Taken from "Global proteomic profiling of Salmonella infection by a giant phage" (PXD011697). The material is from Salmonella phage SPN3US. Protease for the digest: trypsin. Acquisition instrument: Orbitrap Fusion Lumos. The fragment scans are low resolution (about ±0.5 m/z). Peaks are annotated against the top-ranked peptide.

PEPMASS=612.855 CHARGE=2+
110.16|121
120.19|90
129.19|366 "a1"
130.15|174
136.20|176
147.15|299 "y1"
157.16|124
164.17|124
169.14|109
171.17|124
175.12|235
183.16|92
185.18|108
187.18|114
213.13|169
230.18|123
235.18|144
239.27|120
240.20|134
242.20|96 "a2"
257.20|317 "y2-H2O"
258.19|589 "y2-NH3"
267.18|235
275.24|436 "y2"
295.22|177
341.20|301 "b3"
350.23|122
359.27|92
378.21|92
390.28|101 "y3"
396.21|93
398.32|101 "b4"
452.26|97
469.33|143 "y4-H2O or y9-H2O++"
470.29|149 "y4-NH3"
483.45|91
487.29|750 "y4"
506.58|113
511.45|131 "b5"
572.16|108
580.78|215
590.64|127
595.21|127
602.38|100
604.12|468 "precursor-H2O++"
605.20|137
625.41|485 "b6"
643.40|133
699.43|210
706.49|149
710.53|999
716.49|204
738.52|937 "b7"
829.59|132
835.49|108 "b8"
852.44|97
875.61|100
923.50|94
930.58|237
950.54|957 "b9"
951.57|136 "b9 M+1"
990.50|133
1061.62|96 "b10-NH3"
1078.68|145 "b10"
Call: RIAGINIPDQK
Confidence: 0.99
Monoisotopic mass: 1223.6986 Da; Intensity explained: 52%; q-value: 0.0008; Measured neutral mass: 1223.695 Da; Residues whose order the peaks leave open: R1-A3